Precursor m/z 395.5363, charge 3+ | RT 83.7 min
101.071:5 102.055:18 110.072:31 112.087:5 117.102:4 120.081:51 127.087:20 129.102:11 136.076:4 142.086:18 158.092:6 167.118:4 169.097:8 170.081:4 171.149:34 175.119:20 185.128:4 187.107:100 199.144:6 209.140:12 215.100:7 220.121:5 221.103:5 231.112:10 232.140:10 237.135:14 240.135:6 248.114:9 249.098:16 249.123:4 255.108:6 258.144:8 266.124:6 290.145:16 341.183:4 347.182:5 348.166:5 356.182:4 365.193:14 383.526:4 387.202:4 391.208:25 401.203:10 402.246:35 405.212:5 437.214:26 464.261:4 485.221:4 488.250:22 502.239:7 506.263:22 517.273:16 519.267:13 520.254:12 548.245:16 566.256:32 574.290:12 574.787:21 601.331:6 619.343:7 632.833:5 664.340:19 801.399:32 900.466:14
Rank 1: KEFTLEFS(fo)R (confidence 90%)
Modified residues: formylation on S8
Chemical formula: C54H81N13O17
Error: -0.2 ppm
Intensity explained: 30%
Bonds covered: 7 of 8
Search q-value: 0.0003
Matched peaks: 175.12 [y1]; 290.15 [y2]; 437.21 [y3]; 566.26 [y4]; 258.14 [b2]; 405.21 [b3]; 506.26 [b4]; 619.34 [b5]; 158.09 [y1-NH3]; 548.25 [y4-H2O]; 240.14 [b2-H2O]; 387.20 [b3-H2O]; 488.25 [b4-H2O]; 601.33 [b5-H2O]; 102.06 [Imm-E]; 112.09 [Imm-R-NH3]; 120.08 [Imm-F]

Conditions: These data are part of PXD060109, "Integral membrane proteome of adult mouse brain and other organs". The sample is from Mus musculus. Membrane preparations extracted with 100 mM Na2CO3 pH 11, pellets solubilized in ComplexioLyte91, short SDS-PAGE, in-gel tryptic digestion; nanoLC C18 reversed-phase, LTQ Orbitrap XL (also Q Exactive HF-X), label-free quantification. Sample conditions: genotype: wild type; material: heart; extract: integral membrane fraction (carbonate-extracted); time: adult. Proteolysis: trypsin.